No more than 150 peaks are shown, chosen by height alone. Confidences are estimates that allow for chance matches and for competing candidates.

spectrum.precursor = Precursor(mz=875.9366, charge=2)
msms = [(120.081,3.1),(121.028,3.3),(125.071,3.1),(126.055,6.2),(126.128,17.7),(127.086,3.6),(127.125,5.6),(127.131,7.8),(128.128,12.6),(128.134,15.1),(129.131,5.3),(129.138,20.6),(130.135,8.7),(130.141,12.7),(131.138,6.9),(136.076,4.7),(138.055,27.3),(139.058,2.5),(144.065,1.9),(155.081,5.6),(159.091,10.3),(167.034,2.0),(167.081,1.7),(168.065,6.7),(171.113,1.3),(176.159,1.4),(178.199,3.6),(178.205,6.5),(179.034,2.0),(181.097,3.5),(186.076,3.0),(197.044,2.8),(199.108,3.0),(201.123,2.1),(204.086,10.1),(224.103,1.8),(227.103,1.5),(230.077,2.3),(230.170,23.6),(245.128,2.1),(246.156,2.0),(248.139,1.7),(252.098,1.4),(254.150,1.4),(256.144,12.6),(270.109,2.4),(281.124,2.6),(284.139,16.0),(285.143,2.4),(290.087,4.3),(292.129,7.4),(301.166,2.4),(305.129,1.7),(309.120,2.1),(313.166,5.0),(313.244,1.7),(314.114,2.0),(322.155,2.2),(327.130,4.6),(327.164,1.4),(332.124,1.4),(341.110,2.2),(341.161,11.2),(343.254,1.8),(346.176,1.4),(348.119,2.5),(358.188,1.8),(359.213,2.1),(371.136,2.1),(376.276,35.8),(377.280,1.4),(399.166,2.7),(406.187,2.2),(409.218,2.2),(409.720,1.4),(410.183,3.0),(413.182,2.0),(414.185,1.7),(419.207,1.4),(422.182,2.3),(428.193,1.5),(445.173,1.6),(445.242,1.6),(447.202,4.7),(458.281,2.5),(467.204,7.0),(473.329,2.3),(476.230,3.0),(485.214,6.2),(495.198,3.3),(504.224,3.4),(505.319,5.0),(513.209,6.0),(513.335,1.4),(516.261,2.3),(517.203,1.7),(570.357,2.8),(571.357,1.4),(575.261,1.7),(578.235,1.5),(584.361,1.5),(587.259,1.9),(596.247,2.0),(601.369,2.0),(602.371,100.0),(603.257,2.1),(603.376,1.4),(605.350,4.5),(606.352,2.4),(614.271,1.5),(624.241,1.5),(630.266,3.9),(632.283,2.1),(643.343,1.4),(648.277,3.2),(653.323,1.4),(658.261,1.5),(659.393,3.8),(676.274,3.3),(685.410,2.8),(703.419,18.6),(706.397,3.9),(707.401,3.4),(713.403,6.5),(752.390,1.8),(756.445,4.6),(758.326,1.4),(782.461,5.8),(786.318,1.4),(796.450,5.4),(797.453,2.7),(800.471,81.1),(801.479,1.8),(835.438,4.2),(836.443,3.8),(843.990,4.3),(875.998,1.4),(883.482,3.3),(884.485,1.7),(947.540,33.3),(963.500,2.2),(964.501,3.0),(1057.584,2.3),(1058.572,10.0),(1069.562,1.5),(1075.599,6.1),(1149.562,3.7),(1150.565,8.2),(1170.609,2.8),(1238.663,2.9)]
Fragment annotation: 120.081 Imm-F, 126.128 reporter ion, 127.086 internal GP-CO, 127.125 reporter ion, 127.131 reporter ion, 128.128 reporter ion, 128.134 reporter ion, 129.131 reporter ion, 129.138 reporter ion, 130.135 reporter ion, 130.141 reporter ion, 131.138 reporter ion, 136.076 Imm-Y, 155.081 internal GP, 159.091 Imm-W, 171.113 internal PT-CO, 181.097 internal PT-H2O, 199.108 internal PT, 227.103 internal PE, 230.077 b3, 230.170 tag ion, 245.128 internal FP, 256.144 internal PW-CO, 270.109 internal DGP, 284.139 internal PW, 285.143 internal PW 13C, 292.129 internal YQ, 309.120 b4-H2O, 327.130 b4, 341.161 internal GPW, 346.176 internal FPT, 376.276 y1, 377.280 y1 13C, 447.202 internal PWY, 485.214 a5, 495.198 b5-H2O, 504.224 internal GPWY, 505.319 y2, 513.209 b5, 575.261 internal PWYQ, 584.361 y3-H2O, 602.371 y3, 603.376 y3 13C, 648.277 a6, 658.261 b6-H2O, 676.274 b6, 685.410 y4-H2O, 703.419 y4, 752.390 y10-H2O++, 782.461 y5-H2O, 786.318 b7-H2O, 800.471 y5, 801.479 y5 13C, 947.540 y6, 1057.584 y7-H2O, 1058.572 y7-NH3, 1075.599 y7, 1238.663 y8
Peptide: GDGPWYQFPTPEK(tmt)
ID confidence: almost certain
Modified residues: a TMT 6/10/11-plex tag on K13 | Formula: C80[13C]4H116N17[15N]O23 | Monoisotopic mass: 1749.8565 Da | Share of listed intensity explained: 68% | Bond coverage: 10 of 12 | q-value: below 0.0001 | Neutral mass: 1749.859 Da

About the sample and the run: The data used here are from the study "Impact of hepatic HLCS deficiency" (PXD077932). Sample: Mus musculus. The sample: run type: fraction series; material: liver; genotype: Hlcs floxed; time: 24 h fasted; tmt mix: eGFP-injected control and iCre-injected Hlcs liver knockout; fraction: 14. The proteins underwent trypsin digestion. Fragmentation: HCD; instrument: Orbitrap Fusion Lumos.